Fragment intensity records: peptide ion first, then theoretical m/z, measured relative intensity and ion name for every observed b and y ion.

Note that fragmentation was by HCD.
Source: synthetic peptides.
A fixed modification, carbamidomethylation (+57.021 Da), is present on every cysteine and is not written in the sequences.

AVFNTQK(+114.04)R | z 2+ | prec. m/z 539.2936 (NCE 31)
171.113	30	b2
175.119	13	y1
318.181	6	b3
380.707	4	y5^2+
417.257	9	y2
454.241	27	y6^2+
545.315	23	y3
646.363	48	y4
760.406	72	y5
907.474	100	y6

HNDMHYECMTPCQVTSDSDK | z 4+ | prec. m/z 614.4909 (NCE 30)
147.113	9	y1
252.109	2	b2
262.140	2	y2
318.121	2	b5^2+
326.643	2	y6^2+
349.172	13	y3
367.136	5	b3
440.492	12	b10^3+
464.174	12	b7^2+
498.177	2	b4
526.186	2	b12^3+
544.190	59	b8^2+
551.231	25	y5
568.748	12	y10^2+
609.710	30	b9^2+
635.235	10	b5
652.278	100	y6
660.234	64	b10^2+
708.760	5	b11^2+
751.347	42	y7
788.775	6	b12^2+
798.299	6	b6
852.805	7	b13^2+
879.405	12	y8
927.341	8	b7
1039.436	3	y9
1087.372	2	b8
1136.489	7	y10
1218.412	5	b9
1319.460	6	b10

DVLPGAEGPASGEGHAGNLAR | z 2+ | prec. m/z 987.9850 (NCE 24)
175.119	1	y1
215.103	6	b2
328.187	3	b3
530.305	3	y5
553.298	2	b6
601.342	2	y6
647.318	3	y14^2+
682.341	3	b7
711.840	2	y15^2+
739.362	2	b8
747.358	1	y16^2+
795.422	2	y8
824.395	100	y18^2+
880.937	15	y19^2+
930.472	3	y20^2+
981.486	3	y10
1068.518	2	y11
1236.608	4	y13
1293.629	9	y14
1374.628	1	b15
1422.672	4	y15
1445.666	1	b16
1550.731	2	y17
1647.783	8	y18

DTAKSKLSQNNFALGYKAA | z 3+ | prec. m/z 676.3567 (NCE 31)
161.092	39	y2
217.082	50	b2
288.119	6	b3
289.187	89	y3
416.214	11	b4
452.250	17	y4
480.261	17	b9^2+
503.246	17	b5
509.272	94	y5
537.283	22	b10^2+
594.304	50	b11^2+
622.356	78	y6
631.341	28	b6
642.323	11	y12^2+
667.839	61	b12^2+
693.393	100	y7
703.357	56	b13^2+
744.425	28	b7
759.899	28	b14^2+
762.912	17	y14^2+
788.410	56	b15^2+
806.428	39	y15^2+
840.461	44	y8
869.942	78	b16^2+
905.994	22	y17^2+
954.504	33	y9
1068.547	22	y10
1405.707	6	b13

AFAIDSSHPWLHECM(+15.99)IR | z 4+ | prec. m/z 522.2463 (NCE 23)
219.113	14	b2
290.150	4	b3
523.575	2	y12^3+
561.917	14	y13^3+
599.612	25	y14^3+
623.291	100	y15^3+
629.297	5	y9^2+
672.314	8	y16^3+
697.826	1	y10^2+
741.342	1	y11^2+
784.858	3	y12^2+
842.372	13	y13^2+
898.914	1	y14^2+

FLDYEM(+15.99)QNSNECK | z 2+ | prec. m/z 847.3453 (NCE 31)
147.113	24	y1
261.160	57	b2
307.143	53	y2
376.187	100	b3
436.186	14	y3
550.229	29	y4
637.261	45	y5
668.293	15	b5
717.269	10	y11^2+
751.304	46	y6
879.362	32	y7
1026.398	44	y8
1155.441	35	y9
1318.504	22	y10
1433.531	40	y11

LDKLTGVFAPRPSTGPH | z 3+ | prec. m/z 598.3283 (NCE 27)
156.077	11	y1
357.213	17	b3
460.241	6	y9^2+
470.297	22	b4
533.775	11	y10^2+
571.345	6	b5
583.309	11	y11^2+
595.283	6	y6
611.820	44	y12^2+
662.344	100	y13^2+
718.886	67	y14^2+
770.928	11	b15^2+
782.933	17	y15^2+
840.447	11	y16^2+
848.437	22	y8

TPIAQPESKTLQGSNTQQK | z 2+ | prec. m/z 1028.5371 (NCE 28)
275.171	7	y2
312.192	13	b3
383.229	32	b4
511.287	100	b5
737.383	10	b7
762.374	43	y7
773.397	47	y14^2+
837.426	10	y15^2+
872.945	59	y16^2+
890.433	9	y8
891.455	9	b17^2+
929.487	23	y17^2+
952.510	11	b9
955.484	14	b18^2+
978.013	25	y18^2+
1003.517	8	y9
1104.564	31	y10
1166.642	8	b11
1232.659	8	y11
1294.700	10	b12
1545.787	89	y14

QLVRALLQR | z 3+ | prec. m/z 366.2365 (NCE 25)
175.119	30	y1
208.634	5	y3^2+
242.150	6	b2
303.178	38	y2
378.746	56	y6^2+
416.262	97	y3
428.280	100	y7^2+
461.795	2	b8^2+
484.822	33	y8^2+
529.346	11	y4
600.383	8	y5
681.441	2	b6

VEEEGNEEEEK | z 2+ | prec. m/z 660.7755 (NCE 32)
147.113	11	y1
229.118	100	b2
276.155	12	y2
358.161	14	b3
405.198	15	y3
482.199	2	y8^2+
487.203	3	b4
534.241	20	y4
546.720	2	y9^2+
663.283	17	y5
777.326	9	y6
834.348	72	y7
963.390	46	y8
1092.433	90	y9
1221.475	26	y10